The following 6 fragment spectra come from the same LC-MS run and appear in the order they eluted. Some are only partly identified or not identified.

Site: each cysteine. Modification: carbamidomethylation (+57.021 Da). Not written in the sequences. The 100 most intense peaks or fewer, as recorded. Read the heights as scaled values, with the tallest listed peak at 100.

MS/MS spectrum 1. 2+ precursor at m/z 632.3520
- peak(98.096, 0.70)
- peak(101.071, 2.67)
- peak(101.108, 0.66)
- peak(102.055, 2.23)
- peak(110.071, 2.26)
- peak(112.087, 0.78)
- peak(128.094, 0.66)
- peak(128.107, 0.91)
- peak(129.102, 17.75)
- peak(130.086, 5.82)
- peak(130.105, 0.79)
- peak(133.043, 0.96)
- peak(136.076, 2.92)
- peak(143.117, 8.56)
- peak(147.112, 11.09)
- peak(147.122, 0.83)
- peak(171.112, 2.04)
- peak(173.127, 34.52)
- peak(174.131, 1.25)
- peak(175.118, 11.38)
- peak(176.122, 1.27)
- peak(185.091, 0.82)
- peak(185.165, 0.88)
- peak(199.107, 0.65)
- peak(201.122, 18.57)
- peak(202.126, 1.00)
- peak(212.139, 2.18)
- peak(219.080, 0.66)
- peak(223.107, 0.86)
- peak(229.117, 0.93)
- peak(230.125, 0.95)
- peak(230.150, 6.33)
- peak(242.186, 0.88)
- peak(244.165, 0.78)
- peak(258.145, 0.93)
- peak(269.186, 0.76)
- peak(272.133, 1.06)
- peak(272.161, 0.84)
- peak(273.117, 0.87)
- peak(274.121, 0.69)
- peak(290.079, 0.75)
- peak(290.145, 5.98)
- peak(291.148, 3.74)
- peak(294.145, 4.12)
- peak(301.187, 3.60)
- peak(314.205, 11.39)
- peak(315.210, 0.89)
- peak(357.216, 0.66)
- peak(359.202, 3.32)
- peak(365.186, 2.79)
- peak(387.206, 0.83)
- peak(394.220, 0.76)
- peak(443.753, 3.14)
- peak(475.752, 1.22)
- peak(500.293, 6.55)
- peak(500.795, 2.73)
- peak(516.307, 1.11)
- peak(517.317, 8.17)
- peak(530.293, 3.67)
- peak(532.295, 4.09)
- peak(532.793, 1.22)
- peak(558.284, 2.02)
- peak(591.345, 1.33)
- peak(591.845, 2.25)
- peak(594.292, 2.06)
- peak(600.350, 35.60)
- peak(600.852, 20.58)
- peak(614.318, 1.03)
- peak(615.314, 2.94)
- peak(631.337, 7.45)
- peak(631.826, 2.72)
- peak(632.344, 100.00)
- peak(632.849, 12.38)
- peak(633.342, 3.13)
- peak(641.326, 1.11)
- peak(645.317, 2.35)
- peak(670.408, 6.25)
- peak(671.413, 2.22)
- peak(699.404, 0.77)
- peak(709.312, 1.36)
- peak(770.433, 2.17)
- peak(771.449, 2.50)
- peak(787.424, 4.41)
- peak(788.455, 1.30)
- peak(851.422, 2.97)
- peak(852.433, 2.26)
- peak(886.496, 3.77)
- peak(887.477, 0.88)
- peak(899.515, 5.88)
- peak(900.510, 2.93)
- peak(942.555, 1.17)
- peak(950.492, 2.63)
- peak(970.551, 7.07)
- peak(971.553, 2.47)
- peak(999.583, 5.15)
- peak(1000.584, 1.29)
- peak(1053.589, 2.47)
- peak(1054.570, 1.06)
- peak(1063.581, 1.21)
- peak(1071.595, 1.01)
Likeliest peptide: SILVK(+14.02)DTQAM(+15.99)K, good
Annotated peaks: 147.112 y1, 294.145 y2, 365.186 y3, 594.292 y5, 709.312 y6, 851.422 y7, 950.492 y8, 475.752 y8^2, 1063.581 y9, 532.295 y9^2, 201.122 b2, 314.205 b3, 670.408 b6, 771.449 b7, 899.515 b8, 970.551 b9, 129.102 y1-H2O, 130.086 y1-NH3, 230.150 y2-CH4SO, 301.187 y3-CH4SO, 530.293 y5-CH4SO, 645.317 y6-CH4SO, 787.424 y7-CH4SO, 886.496 y8-CH4SO, 443.753 y8-CH4SO^2, 999.583 y9-CH4SO, 500.293 y9-CH4SO^2, 269.186 b5-H2O^2, 1053.589 b10-CH4SO, 173.127 a2, 942.555 a9, 600.350 precursor-CH4SO^2, 632.344 precursor^2, 101.071 imm. Q, 101.108 imm. K, 130.105 y1-H2O 13C, 174.131 a2 13C, 202.126 b2 13C, 315.210 b3 13C, 500.795 y9-CH4SO^2 13C, 532.793 y9^2 13C, 600.852 precursor-CH4SO^2 13C, 632.849 precursor^2 13C, 671.413 b6 13C, 852.433 y7 13C, 971.553 b9 13C, 1000.584 y9-CH4SO 13C

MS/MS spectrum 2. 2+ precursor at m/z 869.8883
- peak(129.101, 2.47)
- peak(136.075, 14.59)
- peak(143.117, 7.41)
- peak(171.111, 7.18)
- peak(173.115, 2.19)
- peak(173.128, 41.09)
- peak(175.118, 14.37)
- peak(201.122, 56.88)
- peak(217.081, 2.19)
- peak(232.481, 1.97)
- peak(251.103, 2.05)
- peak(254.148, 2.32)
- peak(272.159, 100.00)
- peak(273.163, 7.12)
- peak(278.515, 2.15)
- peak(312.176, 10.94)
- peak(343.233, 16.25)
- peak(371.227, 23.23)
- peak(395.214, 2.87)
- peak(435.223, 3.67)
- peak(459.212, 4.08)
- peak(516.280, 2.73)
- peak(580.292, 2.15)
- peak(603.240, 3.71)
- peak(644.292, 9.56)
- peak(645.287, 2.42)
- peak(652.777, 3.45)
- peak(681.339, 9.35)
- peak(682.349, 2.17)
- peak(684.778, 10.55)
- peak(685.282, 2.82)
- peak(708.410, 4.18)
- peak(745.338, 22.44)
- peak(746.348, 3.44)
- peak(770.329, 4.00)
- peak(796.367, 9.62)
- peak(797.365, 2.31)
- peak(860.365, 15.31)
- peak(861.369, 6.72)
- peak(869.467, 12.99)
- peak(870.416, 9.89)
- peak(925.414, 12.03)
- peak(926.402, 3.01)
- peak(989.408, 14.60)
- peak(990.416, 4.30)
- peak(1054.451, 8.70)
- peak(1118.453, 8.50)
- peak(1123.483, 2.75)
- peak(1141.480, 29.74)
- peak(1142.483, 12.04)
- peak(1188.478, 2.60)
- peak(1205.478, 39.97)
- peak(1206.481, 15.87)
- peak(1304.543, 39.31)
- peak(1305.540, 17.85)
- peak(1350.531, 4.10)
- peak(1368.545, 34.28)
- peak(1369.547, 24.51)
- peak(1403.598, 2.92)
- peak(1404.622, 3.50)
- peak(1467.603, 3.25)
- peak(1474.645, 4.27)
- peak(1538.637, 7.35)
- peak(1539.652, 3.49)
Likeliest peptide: TVAVYSEQ(+0.98)DTGQM(+15.99)HR, firm
Annotated peaks: 175.118 y1, 312.176 y2, 459.212 y3, 644.292 y5, 745.338 y6, 860.365 y7, 989.408 y8, 1118.453 y9, 1205.478 y10, 603.240 y10^2, 1368.545 y11, 684.778 y11^2, 1467.603 y12, 1538.637 y13, 201.122 b2, 272.159 b3, 371.227 b4, 395.214 y3-CH4SO, 580.292 y5-CH4SO, 681.339 y6-CH4SO, 796.367 y7-CH4SO, 925.414 y8-CH4SO, 1054.451 y9-CH4SO, 1141.480 y10-CH4SO, 1304.543 y11-CH4SO, 1350.531 y11-H2O, 652.777 y11-CH4SO^2, 1474.645 y13-CH4SO, 254.148 b3-H2O, 516.280 b5-H2O, 173.128 a2, 343.233 a4, 143.117 VA-CO internal, 171.111 VA internal, 217.081 SE internal, 251.103 YS internal, 136.075 imm. Y, 273.163 b3 13C, 685.282 y11^2 13C, 746.348 y6 13C, 797.365 y7-CH4SO 13C, 861.369 y7 13C, 990.416 y8 13C, 1142.483 y10-CH4SO 13C, 1206.481 y10 13C, 1305.540 y11-CH4SO 13C, 1369.547 y11 13C, 1539.652 y13 13C

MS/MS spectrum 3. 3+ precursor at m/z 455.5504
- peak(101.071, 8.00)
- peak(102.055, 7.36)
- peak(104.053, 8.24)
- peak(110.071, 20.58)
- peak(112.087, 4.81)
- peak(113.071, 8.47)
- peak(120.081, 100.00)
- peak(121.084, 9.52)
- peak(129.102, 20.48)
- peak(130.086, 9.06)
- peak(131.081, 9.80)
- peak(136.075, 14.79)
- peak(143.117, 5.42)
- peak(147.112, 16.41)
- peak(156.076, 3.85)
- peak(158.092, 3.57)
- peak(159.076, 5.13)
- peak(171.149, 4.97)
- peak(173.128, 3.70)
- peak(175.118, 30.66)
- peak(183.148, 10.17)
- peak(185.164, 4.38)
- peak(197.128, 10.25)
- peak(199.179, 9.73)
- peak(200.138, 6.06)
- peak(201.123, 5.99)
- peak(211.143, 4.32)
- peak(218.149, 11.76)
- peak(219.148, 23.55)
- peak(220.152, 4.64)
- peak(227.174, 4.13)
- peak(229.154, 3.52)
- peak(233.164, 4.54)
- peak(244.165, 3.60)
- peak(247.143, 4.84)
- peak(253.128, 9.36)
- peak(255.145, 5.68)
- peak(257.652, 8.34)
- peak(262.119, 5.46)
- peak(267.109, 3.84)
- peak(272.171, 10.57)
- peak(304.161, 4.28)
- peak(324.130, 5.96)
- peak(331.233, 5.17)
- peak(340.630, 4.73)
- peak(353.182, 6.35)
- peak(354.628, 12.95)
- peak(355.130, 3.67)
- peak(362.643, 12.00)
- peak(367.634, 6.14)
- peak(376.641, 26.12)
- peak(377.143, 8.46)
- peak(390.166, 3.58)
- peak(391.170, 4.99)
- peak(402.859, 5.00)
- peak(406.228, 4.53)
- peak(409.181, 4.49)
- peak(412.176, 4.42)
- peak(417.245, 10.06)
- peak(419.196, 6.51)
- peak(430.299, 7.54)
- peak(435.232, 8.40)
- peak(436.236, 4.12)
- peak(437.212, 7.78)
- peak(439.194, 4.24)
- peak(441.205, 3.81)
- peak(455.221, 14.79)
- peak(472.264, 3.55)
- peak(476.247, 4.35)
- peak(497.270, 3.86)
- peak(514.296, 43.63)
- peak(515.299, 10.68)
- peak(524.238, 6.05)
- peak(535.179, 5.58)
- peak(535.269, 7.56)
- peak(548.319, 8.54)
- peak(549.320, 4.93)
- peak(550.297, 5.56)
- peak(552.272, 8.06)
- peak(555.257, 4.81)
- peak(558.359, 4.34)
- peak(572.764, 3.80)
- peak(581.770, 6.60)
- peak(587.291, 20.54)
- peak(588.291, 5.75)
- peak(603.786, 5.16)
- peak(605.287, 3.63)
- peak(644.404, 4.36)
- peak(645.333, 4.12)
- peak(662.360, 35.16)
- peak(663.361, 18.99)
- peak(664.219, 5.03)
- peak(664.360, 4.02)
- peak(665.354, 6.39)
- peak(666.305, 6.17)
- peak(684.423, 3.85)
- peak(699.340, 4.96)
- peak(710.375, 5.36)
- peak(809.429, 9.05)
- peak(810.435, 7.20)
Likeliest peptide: GTPLDTEVPLER plus a calcium ion in place of two protons (+37.947 Da), site not determined, good
Annotated peaks: 175.118 y1, 304.161 y2, 417.245 y3, 514.296 y4, 257.652 y4^2, 441.205 y7^2, 555.257 y9^2, 603.786 y10^2, 402.859 y10^3, 159.076 b2, 158.092 y1-NH3, 497.270 y4-NH3, 131.081 a2, 102.055 imm. E, 112.087 imm. R-NH3, 515.299 y4 13C

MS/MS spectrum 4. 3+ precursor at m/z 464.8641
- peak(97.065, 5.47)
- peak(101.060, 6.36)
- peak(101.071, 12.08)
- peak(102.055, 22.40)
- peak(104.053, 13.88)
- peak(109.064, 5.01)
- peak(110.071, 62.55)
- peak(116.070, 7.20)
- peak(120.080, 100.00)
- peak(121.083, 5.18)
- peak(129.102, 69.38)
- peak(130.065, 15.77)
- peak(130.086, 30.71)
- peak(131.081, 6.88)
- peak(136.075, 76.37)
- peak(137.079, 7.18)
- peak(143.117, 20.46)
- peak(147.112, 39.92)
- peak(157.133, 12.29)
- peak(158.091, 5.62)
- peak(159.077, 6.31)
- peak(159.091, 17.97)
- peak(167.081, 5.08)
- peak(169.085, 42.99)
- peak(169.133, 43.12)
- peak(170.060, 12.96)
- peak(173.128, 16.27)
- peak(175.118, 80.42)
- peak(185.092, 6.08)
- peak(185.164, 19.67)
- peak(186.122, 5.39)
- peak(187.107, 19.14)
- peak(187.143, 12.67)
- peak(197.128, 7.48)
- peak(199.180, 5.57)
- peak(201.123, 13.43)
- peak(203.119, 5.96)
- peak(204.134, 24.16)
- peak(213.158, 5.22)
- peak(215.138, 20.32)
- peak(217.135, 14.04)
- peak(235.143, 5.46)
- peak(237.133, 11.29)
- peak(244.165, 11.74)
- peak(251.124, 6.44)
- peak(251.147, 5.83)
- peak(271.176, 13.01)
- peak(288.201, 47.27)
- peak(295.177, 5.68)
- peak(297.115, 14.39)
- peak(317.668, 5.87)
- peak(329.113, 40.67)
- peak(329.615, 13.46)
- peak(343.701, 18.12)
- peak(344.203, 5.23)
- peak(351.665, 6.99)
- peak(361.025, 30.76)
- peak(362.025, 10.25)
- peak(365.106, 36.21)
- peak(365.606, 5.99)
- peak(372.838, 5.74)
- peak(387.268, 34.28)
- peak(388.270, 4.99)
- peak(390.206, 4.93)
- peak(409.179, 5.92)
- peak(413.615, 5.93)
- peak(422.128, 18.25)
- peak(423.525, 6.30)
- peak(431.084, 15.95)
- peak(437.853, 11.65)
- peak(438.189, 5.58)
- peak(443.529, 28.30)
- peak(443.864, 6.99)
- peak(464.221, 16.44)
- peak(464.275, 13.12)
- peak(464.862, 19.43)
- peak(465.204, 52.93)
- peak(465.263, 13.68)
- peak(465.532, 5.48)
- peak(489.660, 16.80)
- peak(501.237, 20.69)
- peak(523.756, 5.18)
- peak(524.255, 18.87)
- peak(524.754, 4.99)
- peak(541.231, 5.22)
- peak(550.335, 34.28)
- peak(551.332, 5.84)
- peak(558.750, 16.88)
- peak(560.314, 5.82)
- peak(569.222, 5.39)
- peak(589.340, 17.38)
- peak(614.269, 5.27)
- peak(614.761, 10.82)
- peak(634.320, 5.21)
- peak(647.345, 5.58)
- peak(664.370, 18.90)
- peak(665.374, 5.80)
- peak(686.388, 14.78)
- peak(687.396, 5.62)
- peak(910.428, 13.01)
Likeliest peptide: M(+15.99)EDALDNYVIR plus a calcium ion in place of two protons (+37.947 Da), site not determined, good
Annotated peaks: 175.118 y1, 288.201 y2, 387.268 y3, 550.335 y4, 664.370 y5, 409.179 y6^2, 501.237 y8^2, 558.750 y9^2, 372.838 y9^3, 158.091 y1-NH3, 271.176 y2-NH3, 647.345 y5-NH3, 614.269 y10-H2O^2, 614.761 y10-NH3^2, 443.529 precursor-CH4SO^3, 464.862 precursor^3, 431.084 D(+37.95)NY internal, 102.055 imm. E, 104.053 imm. M, 136.075 imm. Y, 137.079 imm. Y 13C, 388.270 y3 13C, 443.864 precursor-CH4SO^3 13C, 665.374 y5 13C

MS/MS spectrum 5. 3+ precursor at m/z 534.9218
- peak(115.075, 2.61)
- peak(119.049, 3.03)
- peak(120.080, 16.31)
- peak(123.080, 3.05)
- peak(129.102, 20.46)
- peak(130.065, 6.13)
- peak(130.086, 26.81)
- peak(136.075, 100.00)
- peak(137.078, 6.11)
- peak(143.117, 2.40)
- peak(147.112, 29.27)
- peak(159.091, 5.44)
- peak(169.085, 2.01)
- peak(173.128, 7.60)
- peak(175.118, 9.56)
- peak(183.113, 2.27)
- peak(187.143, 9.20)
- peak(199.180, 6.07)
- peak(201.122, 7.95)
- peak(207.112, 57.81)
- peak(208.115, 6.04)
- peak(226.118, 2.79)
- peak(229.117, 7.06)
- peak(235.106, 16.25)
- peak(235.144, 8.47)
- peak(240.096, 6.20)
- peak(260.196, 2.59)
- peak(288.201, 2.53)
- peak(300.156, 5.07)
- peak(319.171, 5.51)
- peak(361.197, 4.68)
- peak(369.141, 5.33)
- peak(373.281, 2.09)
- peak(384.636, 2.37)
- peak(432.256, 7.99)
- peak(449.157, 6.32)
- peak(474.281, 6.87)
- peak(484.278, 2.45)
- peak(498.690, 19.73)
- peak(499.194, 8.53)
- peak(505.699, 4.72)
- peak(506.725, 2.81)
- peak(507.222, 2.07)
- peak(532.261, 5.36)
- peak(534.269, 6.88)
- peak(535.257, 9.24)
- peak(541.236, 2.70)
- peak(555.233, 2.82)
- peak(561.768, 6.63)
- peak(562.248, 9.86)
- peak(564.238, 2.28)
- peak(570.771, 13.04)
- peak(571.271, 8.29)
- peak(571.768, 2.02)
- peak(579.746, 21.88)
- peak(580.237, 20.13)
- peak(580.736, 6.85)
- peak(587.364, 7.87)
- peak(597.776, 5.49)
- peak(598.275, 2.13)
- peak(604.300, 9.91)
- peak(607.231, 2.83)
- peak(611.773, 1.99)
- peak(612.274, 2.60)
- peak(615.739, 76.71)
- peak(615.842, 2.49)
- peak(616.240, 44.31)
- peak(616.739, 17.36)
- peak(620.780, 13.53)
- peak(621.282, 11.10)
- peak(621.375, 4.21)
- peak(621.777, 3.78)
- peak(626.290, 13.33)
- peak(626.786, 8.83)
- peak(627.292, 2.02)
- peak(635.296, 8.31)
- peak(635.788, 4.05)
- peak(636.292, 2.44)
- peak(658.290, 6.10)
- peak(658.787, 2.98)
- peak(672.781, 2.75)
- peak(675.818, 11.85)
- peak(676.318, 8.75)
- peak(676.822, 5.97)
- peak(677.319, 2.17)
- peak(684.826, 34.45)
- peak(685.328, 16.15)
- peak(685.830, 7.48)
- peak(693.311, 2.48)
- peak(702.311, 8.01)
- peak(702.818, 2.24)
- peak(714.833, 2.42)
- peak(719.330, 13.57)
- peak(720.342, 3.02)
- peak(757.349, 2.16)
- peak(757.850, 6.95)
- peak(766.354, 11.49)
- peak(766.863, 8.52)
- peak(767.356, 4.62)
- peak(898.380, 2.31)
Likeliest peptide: AYVEANQMLGDLIK + a calcium ion in place of two protons (+37.947 Da) (site open), good
Annotated peaks: 147.112 y1, 260.196 y2, 373.281 y3, 187.143 y3^2, 570.771 y10^2, 635.296 y11^2, 684.826 y12^2, 766.354 y13^2, 235.106 b2, 129.102 y1-H2O, 130.086 y1-NH3, 561.768 y10-H2O^2, 626.290 y11-H2O^2, 675.818 y12-H2O^2, 757.349 y13-H2O^2, 757.850 y13-NH3^2, 207.112 a2, 201.122 VE-CO internal, 229.117 VE internal, 300.156 VEA internal, 136.075 imm. Y, 137.078 imm. Y 13C, 208.115 a2 13C, 571.271 y10^2 13C, 571.768 y10^2 13C2, 676.318 y12-H2O^2 13C, 676.822 y12-H2O^2 13C2, 677.319 y12-H2O^2 13C3, 685.328 y12^2 13C, 685.830 y12^2 13C2

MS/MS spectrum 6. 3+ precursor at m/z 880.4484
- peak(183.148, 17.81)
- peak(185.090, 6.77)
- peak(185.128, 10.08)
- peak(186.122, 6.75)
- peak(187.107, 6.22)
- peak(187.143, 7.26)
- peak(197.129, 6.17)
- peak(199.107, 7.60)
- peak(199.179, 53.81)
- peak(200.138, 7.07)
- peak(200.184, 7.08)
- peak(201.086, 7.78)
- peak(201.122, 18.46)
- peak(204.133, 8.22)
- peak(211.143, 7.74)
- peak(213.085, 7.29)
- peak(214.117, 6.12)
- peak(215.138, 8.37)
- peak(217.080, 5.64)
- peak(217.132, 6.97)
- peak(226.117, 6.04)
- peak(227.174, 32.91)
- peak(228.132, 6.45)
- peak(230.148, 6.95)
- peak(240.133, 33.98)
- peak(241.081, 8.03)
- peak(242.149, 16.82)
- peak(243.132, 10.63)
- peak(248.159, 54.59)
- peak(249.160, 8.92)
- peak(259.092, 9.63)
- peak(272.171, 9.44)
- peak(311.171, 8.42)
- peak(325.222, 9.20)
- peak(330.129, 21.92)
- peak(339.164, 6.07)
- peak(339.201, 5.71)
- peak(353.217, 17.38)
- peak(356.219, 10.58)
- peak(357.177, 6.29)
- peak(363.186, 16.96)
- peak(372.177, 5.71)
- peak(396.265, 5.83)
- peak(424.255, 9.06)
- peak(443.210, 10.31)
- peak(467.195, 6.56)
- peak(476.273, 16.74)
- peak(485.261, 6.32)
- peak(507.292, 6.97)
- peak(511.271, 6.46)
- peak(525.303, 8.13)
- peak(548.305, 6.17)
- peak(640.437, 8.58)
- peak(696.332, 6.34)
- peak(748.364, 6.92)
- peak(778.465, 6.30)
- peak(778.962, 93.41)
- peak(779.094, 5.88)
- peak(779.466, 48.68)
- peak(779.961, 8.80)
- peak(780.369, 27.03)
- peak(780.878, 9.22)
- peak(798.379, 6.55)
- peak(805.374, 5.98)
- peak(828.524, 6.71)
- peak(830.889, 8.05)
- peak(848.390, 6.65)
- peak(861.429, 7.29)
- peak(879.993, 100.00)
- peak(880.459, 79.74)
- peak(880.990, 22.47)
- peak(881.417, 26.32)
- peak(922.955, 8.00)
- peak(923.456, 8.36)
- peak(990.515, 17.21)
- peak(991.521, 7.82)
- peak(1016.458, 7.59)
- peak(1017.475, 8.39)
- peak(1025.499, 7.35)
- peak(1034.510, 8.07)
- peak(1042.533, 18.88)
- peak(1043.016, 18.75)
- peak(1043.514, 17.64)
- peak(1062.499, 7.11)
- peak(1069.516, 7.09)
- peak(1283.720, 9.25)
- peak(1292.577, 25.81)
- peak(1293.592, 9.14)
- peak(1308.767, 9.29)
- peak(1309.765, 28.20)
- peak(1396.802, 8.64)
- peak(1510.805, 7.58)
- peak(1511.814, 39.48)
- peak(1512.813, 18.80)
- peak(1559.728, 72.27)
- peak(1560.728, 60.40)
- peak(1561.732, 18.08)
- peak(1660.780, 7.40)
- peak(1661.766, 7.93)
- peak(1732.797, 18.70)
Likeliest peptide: IIEEAPAAIATPAVFEHMEQCAVK(+14.02), speculative; else IIEEAPAAIATPAVFEHME(+14.02)QCAVK, speculative
The site of the modification is ambiguous.
Annotated peaks (first sequence): 748.364 y6, 1016.458 y8, 1292.577 y10, 696.332 y11^2, 1559.728 y13, 780.369 y13^2, 1660.780 y14, 830.889 y14^2, 922.955 y16^2, 1042.533 y19^2, 227.174 b2, 356.219 b3, 485.261 b4, 1069.516 y20-NH3^2, 199.179 a2, 240.133 APA internal, 311.171 APAA internal, 330.129 EEA internal, 353.217 PAAI internal, 372.177 IEE internal, 424.255 PAAIA internal, 443.210 IEEA internal, 525.303 PAAIAT internal, 200.184 a2 13C, 923.456 y16^2 13C, 1560.728 y13 13C, 1561.732 y13 13C2

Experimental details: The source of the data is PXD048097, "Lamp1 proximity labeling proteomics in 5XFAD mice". The sample analysed here came from Mus musculus. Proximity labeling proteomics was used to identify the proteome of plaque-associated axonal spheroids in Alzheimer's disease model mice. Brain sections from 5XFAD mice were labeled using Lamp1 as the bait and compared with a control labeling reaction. Experimental condition: treatment: proximity labeling with Lamp1 bait. The digest was prepared with trypsin. Instrument: Q Exactive (fragmentation by HCD).